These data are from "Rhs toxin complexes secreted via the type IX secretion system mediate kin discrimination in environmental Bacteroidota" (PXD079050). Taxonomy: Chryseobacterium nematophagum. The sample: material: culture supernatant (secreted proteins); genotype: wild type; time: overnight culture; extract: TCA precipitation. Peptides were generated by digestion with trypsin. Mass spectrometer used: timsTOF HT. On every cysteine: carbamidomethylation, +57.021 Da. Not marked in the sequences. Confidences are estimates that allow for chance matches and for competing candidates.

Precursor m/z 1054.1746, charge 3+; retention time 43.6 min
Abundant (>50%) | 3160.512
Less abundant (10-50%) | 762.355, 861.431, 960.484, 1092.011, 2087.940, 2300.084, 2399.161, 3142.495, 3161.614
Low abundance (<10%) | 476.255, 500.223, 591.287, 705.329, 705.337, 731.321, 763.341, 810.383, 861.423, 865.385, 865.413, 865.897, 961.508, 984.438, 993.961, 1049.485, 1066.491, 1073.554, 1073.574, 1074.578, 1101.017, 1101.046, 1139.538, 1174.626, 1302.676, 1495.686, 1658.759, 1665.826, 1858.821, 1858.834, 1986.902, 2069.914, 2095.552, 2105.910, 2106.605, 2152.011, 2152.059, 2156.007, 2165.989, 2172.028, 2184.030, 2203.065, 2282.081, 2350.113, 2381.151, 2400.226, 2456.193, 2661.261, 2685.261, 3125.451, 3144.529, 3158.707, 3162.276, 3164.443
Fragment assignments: 476.255 [y4], 591.287 [y5], 705.329 [y6], 762.355 [y7], 861.423 [y8], 960.484 [y9], 1073.574 [y10], 1174.626 [y11], 1302.676 [y12], 1665.826 [y15], 2152.011 [y19], 2661.261 [y24], 500.223 [b4], 810.383 [b7], 1495.686 [b13], 1658.759 [b14], 865.385 [b15^2], 1858.834 [b16], 1986.902 [b17], 993.961 [b17^2], 2087.940 [b18], 1101.017 [b19^2], 2300.084 [b20], 2399.161 [b21], 2456.193 [b22], 2685.261 [b24], 2069.914 [b18-H2O], 2184.030 [b19-NH3], 1092.011 [b19-H2O^2], 2282.081 [b20-H2O], 2381.151 [b21-H2O], 3160.512 [parent]
Candidate: RDNNPNVAQQETQYAEQTIVVGNDGPFR
Assignment confidence: 99%
Monoisotopic mass: 3159.4970 Da; Error: +1.6 ppm; Cleavages seen: 15 of 27; Precursor neutral mass: 3159.502 Da; Termini: one end was not made by the enzyme